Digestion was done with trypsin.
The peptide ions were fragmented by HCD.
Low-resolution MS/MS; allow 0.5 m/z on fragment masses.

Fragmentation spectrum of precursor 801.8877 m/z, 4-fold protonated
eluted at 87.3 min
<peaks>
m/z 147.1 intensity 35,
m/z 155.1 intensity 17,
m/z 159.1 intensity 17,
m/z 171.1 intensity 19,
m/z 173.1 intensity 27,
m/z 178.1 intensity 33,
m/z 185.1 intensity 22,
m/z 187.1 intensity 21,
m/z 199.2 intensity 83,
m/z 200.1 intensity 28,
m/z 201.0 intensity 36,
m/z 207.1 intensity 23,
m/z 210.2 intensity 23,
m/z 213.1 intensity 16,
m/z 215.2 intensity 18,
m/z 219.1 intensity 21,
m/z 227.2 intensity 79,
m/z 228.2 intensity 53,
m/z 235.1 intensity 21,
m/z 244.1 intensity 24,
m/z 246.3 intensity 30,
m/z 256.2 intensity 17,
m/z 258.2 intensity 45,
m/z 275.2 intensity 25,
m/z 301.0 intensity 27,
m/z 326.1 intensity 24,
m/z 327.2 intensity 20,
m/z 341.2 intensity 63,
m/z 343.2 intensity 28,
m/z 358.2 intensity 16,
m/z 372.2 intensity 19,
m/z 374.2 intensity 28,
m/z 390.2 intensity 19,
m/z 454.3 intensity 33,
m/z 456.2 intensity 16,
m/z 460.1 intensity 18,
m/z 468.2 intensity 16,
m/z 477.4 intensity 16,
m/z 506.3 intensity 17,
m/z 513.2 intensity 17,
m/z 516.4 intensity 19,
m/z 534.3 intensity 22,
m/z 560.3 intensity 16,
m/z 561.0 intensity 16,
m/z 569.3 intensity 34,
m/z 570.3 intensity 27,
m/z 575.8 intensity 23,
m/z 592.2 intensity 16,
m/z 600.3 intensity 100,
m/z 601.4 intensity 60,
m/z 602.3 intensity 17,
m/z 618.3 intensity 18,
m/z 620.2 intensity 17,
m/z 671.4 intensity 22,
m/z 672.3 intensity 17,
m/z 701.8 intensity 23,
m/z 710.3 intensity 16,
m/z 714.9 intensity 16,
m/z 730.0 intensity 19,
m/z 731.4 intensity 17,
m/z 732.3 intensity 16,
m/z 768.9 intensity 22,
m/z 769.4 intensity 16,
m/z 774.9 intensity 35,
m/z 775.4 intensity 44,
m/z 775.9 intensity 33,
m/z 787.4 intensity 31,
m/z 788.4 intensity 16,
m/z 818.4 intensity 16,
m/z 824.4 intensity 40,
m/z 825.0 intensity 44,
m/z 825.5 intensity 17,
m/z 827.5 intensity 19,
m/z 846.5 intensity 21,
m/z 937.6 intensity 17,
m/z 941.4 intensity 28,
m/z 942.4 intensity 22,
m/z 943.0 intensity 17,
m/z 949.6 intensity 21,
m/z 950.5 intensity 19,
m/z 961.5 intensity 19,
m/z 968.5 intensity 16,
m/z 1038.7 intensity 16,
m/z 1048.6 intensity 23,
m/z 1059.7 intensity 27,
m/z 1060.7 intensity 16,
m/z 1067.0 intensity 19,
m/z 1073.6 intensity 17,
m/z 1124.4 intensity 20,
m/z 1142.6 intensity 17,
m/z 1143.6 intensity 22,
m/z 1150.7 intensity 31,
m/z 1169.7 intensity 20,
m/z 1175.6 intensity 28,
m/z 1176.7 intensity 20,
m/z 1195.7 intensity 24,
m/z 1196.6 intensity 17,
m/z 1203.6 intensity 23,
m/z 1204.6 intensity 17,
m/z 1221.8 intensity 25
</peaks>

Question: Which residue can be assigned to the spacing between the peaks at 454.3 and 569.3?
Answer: The observed gap, 115.0, agrees with the residue mass of aspartate (D), 115.0.

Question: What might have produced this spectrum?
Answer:
1. LLNLDGTC(cam)ADSYSFVFARDPSGFAPEVQK	very strong

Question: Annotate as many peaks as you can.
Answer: 147.1 [y(1) +K], 275.2 [y(2) +Q], 374.2 [y(3) +V], 600.3 [y(5) +PE], 671.4 [y(6) +A], 818.4 [y(7) +F], 1059.7 [y(10) +PSG], 774.9 [y(14)++], 824.4 [y(15)++ +V], 1067.0 [y(19)++], 227.2 [b(2) +LL], 341.2 [b(3) +N], 454.3 [b(4) +L], 569.3 [b(5) +D], 258.2 [y(2)-NH3], 710.3 [b(7)-NH3], 1142.6 [b(11)-H2O], 199.2 [a(2)], 941.4 [y(17)++ or b(9)-NH3], 1073.6 [b(19)++ or b(10)], 1060.7 [y(10) 13C]

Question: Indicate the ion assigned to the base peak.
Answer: m/z: 600.3 | Ion: y(5) | Description: the last 5 residues (PEVQK), charge 1+